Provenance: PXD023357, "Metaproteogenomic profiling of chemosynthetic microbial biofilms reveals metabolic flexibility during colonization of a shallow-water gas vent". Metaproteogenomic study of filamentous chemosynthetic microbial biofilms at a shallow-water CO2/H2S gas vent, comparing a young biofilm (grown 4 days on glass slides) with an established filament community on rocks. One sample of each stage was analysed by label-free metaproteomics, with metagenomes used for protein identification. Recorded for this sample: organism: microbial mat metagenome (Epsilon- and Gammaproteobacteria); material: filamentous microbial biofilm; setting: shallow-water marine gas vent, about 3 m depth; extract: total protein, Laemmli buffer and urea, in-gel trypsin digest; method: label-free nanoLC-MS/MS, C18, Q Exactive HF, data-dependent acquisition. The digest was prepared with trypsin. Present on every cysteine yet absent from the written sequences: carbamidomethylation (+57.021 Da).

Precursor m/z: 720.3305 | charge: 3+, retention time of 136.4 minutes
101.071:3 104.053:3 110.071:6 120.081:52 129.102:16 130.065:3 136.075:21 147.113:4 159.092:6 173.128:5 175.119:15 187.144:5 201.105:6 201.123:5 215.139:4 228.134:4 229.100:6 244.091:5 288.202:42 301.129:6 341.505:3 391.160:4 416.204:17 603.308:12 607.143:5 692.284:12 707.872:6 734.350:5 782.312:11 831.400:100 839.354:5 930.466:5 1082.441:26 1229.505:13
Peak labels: imm. Q 101.071 | imm. M 104.053 | imm. H 110.071 | imm. F 120.081 | imm. Y 136.075 | y1 175.119 | int(PM-CO) 201.105 | int(PM) 229.100 | int(QD) 244.091 | y2 288.202 | b2 301.129 | int(FQD) 391.160 | y7^2 416.204 | y5 603.308 | b5 692.284 | y6 734.350 | int(PMYFQD) 782.312 | y7 831.400 | b6 839.354 | y8 930.466 | b8 1082.441 | b9 1229.505
Candidate peptides:
  YHPMYFQDFVPMEADIR | 0.99
Modifications: none; Theoretical neutral mass: 2157.9652 Da; Precursor error: +2.1 ppm; Bond coverage: 10 of 16; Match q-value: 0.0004; Measured neutral mass: 2157.970 Da